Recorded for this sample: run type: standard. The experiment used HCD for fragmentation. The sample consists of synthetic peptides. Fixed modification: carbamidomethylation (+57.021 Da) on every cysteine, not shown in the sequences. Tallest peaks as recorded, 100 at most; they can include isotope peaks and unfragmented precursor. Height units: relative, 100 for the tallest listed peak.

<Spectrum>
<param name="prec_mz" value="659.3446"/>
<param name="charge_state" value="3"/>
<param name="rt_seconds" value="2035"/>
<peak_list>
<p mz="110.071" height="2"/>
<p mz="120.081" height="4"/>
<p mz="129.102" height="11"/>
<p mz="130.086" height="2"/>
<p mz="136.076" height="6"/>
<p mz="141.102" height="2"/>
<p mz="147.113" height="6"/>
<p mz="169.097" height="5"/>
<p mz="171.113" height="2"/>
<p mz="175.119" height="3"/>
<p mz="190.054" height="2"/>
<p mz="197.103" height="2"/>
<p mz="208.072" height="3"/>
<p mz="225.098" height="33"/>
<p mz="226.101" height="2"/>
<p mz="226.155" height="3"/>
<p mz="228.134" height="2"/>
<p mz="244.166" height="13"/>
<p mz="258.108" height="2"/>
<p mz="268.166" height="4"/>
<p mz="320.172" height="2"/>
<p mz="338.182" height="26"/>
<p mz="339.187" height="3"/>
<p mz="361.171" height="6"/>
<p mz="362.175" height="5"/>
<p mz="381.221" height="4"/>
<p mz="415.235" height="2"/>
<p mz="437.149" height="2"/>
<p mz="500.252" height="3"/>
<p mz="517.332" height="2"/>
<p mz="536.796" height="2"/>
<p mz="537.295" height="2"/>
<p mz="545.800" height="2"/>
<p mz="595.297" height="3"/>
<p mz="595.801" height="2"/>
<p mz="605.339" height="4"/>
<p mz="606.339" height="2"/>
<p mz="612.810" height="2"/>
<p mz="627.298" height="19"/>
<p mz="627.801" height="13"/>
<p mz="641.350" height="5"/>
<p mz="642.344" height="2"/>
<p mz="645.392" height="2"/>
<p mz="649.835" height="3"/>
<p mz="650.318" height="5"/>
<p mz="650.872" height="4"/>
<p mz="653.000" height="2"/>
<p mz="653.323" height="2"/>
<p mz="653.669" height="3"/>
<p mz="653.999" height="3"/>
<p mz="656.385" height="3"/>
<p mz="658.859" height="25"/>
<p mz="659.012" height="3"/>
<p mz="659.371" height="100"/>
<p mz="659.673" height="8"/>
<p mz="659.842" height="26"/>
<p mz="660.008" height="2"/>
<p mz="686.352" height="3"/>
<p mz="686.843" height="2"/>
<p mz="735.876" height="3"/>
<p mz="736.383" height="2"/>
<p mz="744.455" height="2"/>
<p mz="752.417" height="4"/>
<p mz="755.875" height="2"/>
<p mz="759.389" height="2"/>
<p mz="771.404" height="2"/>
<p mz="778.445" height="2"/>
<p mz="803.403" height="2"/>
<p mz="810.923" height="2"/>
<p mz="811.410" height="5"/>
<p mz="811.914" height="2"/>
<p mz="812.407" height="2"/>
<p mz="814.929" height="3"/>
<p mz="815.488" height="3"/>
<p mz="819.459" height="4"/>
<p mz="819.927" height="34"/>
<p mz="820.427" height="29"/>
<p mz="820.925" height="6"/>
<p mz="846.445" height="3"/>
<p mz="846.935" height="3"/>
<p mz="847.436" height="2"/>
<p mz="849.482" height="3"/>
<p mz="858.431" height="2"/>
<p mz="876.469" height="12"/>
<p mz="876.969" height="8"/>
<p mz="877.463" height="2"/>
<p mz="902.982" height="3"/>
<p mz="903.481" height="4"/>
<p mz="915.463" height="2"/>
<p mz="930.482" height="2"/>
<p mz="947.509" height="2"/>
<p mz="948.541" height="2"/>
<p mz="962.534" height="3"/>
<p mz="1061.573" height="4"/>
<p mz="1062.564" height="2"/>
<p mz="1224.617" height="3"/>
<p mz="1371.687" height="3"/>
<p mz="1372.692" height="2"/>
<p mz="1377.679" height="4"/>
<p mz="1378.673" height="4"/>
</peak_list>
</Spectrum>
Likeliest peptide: SHLPAVFYNQYFKHPK, probability 99%
Chemical formula: C96H134N24O22; Calculated mass: 1975.0105 Da; Mass error: +0.8 ppm; Explained intensity: 47%; Observed mass: 1975.012 Da; Residues the ladder does not order: S1-H2, F12-K13
Fragment ions: 819.927 is y13^2+, 225.098 is b2, 820.427 is y13^2+ iso1, 338.182 is b3, 244.166 is y2, 876.469 is y14^2+, 129.102 is y1-H2O, 876.969 is y14^2+ iso1, 136.076 is Y immonium, 147.113 is y1, 820.925 is y13^2+ iso2, 811.410 is y13-NH3^2+, 169.097 is int PA, 268.166 is int PAV, 381.221 is y3, 1061.573 is y8, 605.339 is b6, 120.081 is F immonium, 819.459 is y6, 752.417 is b7, 653.669 is p-NH3^3+, 735.876 is y11^2+, 339.187 is b3 iso1, 686.352 is y10^2+, 656.385 is y5, 1371.687 is y10, 653.999 is p-NH3^3+ iso1, 1224.617 is y9, 226.155 is y2-H2O, 877.463 is y14^2+ iso2, 1372.692 is y10 iso1, 320.172 is b3-H2O, 415.235 is int PAVF, 110.071 is H immonium, 811.914 is y13-NH3^2+ iso1, 141.102 is int PA-CO, 930.482 is y7-NH3, 130.086 is y1-NH3, 915.463 is b8, 226.101 is b2 iso1, 606.339 is b6 iso1, 197.103 is a2, 947.509 is y7, 171.113 is int AV, 736.383 is y11^2+ iso1, 612.810 is y9^2+, 858.431 is b14-NH3^2+, 771.404 is y12^2+